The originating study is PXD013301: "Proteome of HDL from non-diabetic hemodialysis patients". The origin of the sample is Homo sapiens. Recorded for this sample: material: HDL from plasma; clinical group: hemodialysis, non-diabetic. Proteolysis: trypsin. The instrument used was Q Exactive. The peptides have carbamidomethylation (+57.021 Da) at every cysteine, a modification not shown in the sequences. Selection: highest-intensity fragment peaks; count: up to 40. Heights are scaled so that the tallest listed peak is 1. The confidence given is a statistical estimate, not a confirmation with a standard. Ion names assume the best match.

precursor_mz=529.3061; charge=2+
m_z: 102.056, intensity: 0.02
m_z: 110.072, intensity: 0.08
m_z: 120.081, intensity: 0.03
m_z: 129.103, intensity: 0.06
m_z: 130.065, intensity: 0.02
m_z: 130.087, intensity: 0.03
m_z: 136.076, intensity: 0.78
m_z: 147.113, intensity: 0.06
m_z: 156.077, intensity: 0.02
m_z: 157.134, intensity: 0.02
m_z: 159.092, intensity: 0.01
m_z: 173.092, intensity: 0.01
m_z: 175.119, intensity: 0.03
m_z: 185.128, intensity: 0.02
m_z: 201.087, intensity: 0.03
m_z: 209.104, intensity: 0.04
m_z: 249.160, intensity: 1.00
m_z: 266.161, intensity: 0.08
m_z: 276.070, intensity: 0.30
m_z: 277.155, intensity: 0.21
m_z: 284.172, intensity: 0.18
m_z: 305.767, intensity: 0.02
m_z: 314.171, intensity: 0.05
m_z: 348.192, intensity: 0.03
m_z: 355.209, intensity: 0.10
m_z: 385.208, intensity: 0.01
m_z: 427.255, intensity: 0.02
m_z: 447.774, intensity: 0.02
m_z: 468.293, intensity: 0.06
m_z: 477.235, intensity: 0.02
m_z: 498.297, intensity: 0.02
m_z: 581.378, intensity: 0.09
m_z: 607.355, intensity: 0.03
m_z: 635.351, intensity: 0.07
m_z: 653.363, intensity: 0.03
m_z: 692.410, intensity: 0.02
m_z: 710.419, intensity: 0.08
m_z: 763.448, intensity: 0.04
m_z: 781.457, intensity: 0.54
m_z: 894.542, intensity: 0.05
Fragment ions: 147.113 -> y1+, 284.172 -> y2+, 355.209 -> y3+, 468.293 -> y4+, 581.378 -> y5+, 710.419 -> y6+, 781.457 -> y7+, 894.542 -> y8+, 447.774 -> y8++, 277.155 -> b2+, 348.192 -> b3+, 477.235 -> b4+, 129.103 -> y1-H2O+, 130.087 -> y1-NH3+, 266.161 -> y2-H2O+, 692.410 -> y6-H2O+, 763.448 -> y7-H2O+, 249.160 -> a2+, 157.134 -> int IA-CO, 173.092 -> int AE-CO, 185.128 -> int IA, 201.087 -> int AE, 209.104 -> int AH, 314.171 -> int IAE, 427.255 -> int IAEL, 102.056 -> imm. E, 110.072 -> imm. H, 136.076 -> imm. Y
Candidate peptides:
- YIAELLAHK | 99%
Modified residues: none; Elemental formula: C50H80N12O13; Calculated mass: 1056.5968 Da; Precursor error: +0.8 ppm; Bond coverage: 8 of 8; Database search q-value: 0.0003; From protein: Serum paraoxonase/arylesterase 1 (PON1, P27169); Taxon: Homo sapiens; Precursor neutral mass: 1056.598 Da